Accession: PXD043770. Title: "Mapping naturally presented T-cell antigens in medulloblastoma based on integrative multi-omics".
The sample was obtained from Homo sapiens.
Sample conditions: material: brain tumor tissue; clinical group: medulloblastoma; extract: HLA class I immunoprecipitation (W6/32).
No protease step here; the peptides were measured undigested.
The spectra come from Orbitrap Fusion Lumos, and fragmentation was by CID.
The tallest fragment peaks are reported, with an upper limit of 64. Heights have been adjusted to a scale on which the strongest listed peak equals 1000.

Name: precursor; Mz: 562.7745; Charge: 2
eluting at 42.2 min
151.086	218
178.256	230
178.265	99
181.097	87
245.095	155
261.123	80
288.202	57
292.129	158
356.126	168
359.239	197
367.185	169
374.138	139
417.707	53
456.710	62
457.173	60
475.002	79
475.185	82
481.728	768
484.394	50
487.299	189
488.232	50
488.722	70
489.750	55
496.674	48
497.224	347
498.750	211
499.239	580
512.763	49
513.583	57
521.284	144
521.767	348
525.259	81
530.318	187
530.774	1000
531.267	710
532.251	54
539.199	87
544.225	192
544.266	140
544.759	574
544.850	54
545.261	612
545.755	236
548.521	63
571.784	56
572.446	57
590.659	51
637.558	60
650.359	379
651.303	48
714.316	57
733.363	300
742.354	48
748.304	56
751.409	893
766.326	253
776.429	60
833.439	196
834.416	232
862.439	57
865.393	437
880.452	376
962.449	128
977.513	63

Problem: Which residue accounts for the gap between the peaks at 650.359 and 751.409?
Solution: With a residue mass of 101.048, threonine (T) matches the gap of 101.050.

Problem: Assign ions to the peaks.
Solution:
- b2-CH4SO, 181.097
- b2, 245.095
- y2, 288.202
- b3-H2O, 356.126
- y3, 359.239
- b3, 374.138
- b4-H2O, 457.173
- b4, 475.185
- y4, 487.299
- b8 2+, 497.224
- p-CH4SO 2+, 530.774
- y5, 650.359
- y6, 751.409
- y7-H2O, 862.439
- y7, 880.452

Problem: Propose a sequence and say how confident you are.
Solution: M[Oxidation]PETYQARL
Est. probability: 0.99

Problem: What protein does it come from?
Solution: Ribonuclease H2 subunit A (RNASEH2A, O75792), residues 145 to 153.

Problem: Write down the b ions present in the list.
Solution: b2, b3, b4 and b8.

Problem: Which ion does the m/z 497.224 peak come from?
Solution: m/z 497.224 represents b8 2+, namely the first 8 residues (MPETYQAR), charge 2+.